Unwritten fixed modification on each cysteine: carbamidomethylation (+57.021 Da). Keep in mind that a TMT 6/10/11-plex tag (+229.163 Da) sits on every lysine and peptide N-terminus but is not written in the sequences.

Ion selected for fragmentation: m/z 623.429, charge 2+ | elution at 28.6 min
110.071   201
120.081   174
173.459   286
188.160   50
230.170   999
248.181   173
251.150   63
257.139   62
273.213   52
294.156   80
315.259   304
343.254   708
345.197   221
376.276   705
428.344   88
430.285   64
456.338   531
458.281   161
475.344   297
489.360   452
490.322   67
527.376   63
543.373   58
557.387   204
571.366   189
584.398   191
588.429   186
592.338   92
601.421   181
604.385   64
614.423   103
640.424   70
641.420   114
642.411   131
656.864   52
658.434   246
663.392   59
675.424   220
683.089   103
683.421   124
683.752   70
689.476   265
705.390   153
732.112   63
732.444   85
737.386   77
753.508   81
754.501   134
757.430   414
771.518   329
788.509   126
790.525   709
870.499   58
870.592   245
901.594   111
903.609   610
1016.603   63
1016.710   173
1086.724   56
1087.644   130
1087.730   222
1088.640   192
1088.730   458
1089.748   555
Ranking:
1. LITTLVK - strong
Mods: only the fixed ones
Elemental formula: C53[13C]8H110N10[15N]2O14
Theoretical neutral mass: 1244.8474 Da
Intensity explained: 49%
Bonds covered: 6 of 6
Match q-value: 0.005
Precursor neutral mass: 1244.843 Da
What each peak is:
376.276 → y1+
475.344 → y2+
588.429 → y3+
689.476 → y4+
790.525 → y5+
903.609 → y6+
343.254 → b1+
456.338 → b2+
557.387 → b3+
658.434 → b4+
771.518 → b5+
870.592 → b6+
640.424 → b4-H2O+
753.508 → b5-H2O+
315.259 → a1+
428.344 → a2+
614.423 → prec-H2O++
230.170 → cleaved tag
Apparently also in the isolation window: DLIADLK, charge 2, m/z 623.39; its peaks: b2+ 458.281, y2+ 489.360, b3+ 571.366, y3+ 604.385, y4+ 675.424, b5+ 757.430, y5+ 788.509, y6+ 901.594

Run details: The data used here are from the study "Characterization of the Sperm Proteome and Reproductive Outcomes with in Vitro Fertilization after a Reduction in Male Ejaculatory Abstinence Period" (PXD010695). Biological source: Homo sapiens. Digestion protease: trypsin. Fragment spectra were generated by HCD and measured on Orbitrap Fusion.